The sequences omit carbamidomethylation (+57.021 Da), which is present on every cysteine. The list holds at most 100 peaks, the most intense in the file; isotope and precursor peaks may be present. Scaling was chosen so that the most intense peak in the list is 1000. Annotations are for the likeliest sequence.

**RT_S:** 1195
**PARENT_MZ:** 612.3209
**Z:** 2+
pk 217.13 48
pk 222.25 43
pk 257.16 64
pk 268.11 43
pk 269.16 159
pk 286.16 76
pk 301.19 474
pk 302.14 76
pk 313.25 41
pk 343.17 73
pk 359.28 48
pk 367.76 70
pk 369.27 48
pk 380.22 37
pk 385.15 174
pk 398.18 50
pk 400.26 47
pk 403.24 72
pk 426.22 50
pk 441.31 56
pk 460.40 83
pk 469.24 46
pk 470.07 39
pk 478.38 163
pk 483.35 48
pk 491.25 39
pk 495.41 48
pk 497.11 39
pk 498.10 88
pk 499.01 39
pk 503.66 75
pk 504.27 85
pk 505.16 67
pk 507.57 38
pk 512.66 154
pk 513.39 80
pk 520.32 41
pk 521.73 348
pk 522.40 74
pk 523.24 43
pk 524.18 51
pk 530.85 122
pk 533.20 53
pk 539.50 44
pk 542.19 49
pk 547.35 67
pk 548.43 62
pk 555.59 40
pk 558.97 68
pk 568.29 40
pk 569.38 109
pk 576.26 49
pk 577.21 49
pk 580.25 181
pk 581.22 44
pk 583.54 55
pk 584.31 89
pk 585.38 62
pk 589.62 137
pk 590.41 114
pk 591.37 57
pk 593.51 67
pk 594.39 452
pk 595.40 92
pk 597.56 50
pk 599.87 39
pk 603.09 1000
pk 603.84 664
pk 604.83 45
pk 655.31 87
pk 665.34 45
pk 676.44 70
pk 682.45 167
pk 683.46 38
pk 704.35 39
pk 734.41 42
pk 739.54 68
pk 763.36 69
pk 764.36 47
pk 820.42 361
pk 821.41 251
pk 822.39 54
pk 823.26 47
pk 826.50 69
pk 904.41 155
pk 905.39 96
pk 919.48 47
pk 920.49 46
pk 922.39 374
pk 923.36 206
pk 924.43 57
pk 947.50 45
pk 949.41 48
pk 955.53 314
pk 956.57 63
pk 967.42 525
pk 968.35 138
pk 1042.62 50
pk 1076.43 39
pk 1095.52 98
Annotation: 269.16 y2 +SY, 398.18 y3 +E, 542.19 y5 +GS, 655.31 y6 +L, 967.42 y10, 1095.52 y11 +K, 257.16 b2 +KK, 441.31 b4 +PS, 569.38 b6 +GA, 682.45 b7 +L, 739.54 b8 +G, 826.50 b9 +S, 955.53 b10 +E, 478.38 b10^2, 1042.62 b11 +S, 521.73 b11^2, 524.18 y5-H2O, 949.41 y10-H2O, 603.09 precursor-H2O^2, 683.46 b7+i, 956.57 b10+i, 968.35 y10+i
Plausible peptides:
1. KKPSGALGSESY - very strong
PTMs: none | Molecular formula: C53H86N14O19 | Theoretical neutral mass: 1222.6194 Da | Mass error: +6.4 ppm | Share of listed intensity explained: 33% | Cleavages seen: 9 of 11 | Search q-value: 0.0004 | Neutral mass: 1222.627 Da | Peptide ends: one end was not made by the enzyme

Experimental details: Sample conditions: run type: standard; material: synthetic tryptic peptide pool. The measurements used Orbitrap Fusion ETD as the mass spectrometer and CID for fragmentation. Fragments were measured at unit resolution, so match them within 0.5 m/z. No biological sample was used; the peptides were synthesised.